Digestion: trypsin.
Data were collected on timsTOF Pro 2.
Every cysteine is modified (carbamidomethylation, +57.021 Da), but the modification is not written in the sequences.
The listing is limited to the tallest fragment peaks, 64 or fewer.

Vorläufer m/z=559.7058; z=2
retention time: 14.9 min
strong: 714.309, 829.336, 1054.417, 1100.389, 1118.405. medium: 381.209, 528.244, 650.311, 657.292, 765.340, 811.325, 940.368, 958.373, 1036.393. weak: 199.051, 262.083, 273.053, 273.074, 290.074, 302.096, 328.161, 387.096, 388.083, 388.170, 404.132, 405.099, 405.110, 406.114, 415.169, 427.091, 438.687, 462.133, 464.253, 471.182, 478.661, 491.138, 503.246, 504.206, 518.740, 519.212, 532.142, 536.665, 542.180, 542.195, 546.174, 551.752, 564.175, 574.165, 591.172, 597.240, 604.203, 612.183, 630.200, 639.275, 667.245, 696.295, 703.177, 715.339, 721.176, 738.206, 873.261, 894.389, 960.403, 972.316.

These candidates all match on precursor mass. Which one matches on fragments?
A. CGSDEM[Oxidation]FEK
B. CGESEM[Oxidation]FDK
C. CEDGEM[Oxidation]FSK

Option: C; peptide: CEDGEM[Oxidation]FSK. Tally of matched b and y ions: 2 for A, 2 for B and 12 for C.

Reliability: secure, 99%
What each peak is: a2 (262.083), int. EDG (302.096), y3 (381.209), b3-H2O (387.096), b3 (405.110), y7++ (415.169), b4 (462.133), y8-NH3++ (471.182), y4 (528.244), b5 (591.172), y5-H2O (639.275), y6-CH4SO (650.311), y5 (657.292), y6-H2O (696.295), y6 (714.309), b6 (738.206), y7-CH4SO (765.340), y7-H2O (811.325), y7 (829.336), y8-H2O (940.368), y8 (958.373), b8 (972.316), precursor (1118.405)